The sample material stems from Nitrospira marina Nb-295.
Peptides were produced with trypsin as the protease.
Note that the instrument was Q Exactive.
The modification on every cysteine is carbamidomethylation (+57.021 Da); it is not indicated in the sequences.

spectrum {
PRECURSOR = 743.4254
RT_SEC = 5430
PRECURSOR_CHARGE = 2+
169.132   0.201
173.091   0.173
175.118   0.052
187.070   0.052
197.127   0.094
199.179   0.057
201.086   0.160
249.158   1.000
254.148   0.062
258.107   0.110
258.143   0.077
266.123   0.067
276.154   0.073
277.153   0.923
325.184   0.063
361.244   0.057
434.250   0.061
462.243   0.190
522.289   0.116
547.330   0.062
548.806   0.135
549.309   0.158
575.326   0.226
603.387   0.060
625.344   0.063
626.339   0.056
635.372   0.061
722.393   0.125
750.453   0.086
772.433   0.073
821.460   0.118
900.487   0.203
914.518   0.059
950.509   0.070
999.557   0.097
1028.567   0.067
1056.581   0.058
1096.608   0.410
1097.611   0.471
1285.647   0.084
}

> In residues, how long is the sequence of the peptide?
Residues: 13.

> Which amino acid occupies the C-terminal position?
The residue is lysine (K).

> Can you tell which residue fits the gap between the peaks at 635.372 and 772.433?
The two peaks differ by 137.061; this matches histidine (H), residue mass 137.059.

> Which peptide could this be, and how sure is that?
* YLLPVGAHIFVEK (99%)

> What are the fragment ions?
a_2 (249.158), b_2 (277.153), y_10+i (1097.611), y_10 (1096.608), internal PVGAHI (575.326), y_8 (900.487), internal PV-28 (169.132), internal PVGAH (462.243), y_10^2+i (549.309), y_10^2 (548.806), y_4 (522.289), y_9 (999.557), internal PV (197.127), y_2-18 (258.143), y_6 (772.433), y_2 (276.154), internal GAH (266.123), internal PVGA (325.184), internal PVG (254.148), y_5 (635.372)

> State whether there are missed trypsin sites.
Zero.